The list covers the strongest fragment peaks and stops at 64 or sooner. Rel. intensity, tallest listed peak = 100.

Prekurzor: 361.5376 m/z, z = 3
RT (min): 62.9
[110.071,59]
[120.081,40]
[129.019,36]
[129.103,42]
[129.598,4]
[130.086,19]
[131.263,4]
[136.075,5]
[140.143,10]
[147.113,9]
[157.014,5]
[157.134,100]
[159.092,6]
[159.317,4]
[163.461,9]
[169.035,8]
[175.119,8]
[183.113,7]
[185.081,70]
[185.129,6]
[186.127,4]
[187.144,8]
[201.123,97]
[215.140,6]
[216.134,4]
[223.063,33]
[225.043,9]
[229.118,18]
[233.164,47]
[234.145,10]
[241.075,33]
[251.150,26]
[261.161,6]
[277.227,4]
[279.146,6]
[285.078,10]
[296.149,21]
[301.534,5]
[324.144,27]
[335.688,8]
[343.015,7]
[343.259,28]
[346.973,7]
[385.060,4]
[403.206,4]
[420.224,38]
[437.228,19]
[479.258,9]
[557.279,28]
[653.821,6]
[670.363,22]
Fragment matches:
imm H 110.071
y1-H2O 129.103
y1-NH3 130.086
y1 147.113
a2 157.134
imm W 159.092
b2 185.129
y2-H2O 216.134
y2 234.145
y4 2+ 279.146
y5 2+ 335.688
y3 420.224
internal-LHW 437.228
internal-DLLH 479.258
y4 557.279
y5 670.363
Ranking:
1. AIDLLHWSK, probability 0.99
Formula: C51H79N13O13 | Intensity explained: 38% | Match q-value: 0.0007 | Measured neutral mass: 1081.591 Da | Order not fixed by the main ion series: A1-I2, D3-L4

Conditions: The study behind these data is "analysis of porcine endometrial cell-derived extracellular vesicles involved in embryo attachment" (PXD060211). This sample is of Sus scrofa domesticus origin. Conditions of this sample: strain: primary endometrial cells; material: extracellular vesicles from cell culture medium; medium: DMEM without fetal bovine serum. Protease: trypsin. The peptides were measured on Q Exactive.